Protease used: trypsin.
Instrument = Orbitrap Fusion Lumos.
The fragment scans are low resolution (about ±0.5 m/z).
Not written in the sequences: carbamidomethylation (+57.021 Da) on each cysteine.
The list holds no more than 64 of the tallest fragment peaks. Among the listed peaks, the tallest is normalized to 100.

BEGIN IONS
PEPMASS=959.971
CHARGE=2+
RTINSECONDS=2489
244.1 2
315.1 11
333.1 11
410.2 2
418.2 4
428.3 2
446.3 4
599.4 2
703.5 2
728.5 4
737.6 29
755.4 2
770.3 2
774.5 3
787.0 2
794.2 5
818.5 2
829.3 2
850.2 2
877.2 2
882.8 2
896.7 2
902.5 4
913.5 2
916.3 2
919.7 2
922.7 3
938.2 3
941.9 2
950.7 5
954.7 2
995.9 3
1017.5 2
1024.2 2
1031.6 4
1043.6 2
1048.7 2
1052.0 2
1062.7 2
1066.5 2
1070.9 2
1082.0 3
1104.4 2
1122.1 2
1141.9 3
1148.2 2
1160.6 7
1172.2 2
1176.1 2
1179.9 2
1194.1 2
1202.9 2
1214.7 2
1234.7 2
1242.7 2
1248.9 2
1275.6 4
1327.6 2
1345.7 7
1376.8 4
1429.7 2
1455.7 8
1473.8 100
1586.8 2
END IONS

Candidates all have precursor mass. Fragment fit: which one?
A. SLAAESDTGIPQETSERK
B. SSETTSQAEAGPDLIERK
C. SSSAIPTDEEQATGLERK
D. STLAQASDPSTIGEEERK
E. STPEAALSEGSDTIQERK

C; SSSAIPTDEEQATGLERK. Ion matches (b and y): 2 for A, 2 for B, 16 for C, 4 for D and 2 for E.

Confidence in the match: high, 99%
Peak labels: 315.1 (b4-H2O); 333.1 (b4); 418.2 (a5); 428.3 (b5-H2O); 446.3 (b5); 703.5 (y6); 728.5 (y13-H2O 2+); 737.6 (y13 2+); 774.5 (y7); 794.2 (y14 2+); 902.5 (y8); 1017.5 (b10); 1031.6 (y9); 1160.6 (y10); 1275.6 (y11); 1376.8 (y12); 1455.7 (y13-H2O); 1473.8 (y13); 1586.8 (y14)